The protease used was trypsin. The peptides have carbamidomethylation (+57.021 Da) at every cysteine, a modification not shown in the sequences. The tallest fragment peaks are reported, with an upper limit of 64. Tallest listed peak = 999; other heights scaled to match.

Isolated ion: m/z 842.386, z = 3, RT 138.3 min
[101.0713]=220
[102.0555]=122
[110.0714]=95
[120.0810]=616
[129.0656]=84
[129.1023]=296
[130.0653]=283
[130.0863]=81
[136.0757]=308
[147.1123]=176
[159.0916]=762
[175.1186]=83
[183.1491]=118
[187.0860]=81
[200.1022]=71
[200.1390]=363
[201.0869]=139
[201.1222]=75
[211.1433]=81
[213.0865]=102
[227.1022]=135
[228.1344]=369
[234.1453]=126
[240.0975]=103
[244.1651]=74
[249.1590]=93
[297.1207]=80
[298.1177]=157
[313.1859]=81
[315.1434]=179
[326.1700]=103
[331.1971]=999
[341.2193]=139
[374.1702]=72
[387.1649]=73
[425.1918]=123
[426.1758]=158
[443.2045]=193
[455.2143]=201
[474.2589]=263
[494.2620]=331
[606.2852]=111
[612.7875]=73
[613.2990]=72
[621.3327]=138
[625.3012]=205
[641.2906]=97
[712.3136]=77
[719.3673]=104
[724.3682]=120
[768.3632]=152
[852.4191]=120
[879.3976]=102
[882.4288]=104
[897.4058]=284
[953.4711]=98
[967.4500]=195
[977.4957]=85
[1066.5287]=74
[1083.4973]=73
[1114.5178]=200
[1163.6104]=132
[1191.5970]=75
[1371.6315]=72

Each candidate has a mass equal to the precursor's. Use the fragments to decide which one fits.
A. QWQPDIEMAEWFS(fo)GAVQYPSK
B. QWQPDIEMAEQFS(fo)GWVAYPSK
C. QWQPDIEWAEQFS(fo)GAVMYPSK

The peptide is QWQPDIEWAEQFS(fo)GAVMYPSK (C). Matched b and y ions by option: 9 for A, 9 for B and 16 for C.

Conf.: good
Annotated peaks: 147.1123 [y1] | 234.1453 [y2] | 331.1971 [y3] | 494.2620 [y4] | 625.3012 [y5] | 724.3682 [y6] | 852.4191 [y8] | 967.4500 [y9] | 1114.5178 [y10] | 1371.6315 [y12] | 879.3976 [y15^2] | 315.1434 [b2] | 443.2045 [b3] | 768.3632 [b6] | 897.4058 [b7] | 1083.4973 [b8] | 129.1023 [y1-H2O] | 130.0863 [y1-NH3] | 313.1859 [y3-H2O] | 612.7875 [y11-H2O^2] | 298.1177 [b2-NH3] | 425.1918 [b3-H2O] | 426.1758 [b3-NH3] | 101.0713 [a1] | 129.0656 [internal GA] | 201.0869 [internal AE] | 213.0865 [internal PD] | 228.1344 [internal GAV] | 326.1700 [internal PDI] | 387.1649 [internal EWA] | 455.2143 [internal PDIE] | 641.2906 [internal PDIEW] | 102.0555 [Imm-E] | 120.0810 [Imm-F] | 136.0757 [Imm-Y] | 159.0916 [Imm-W]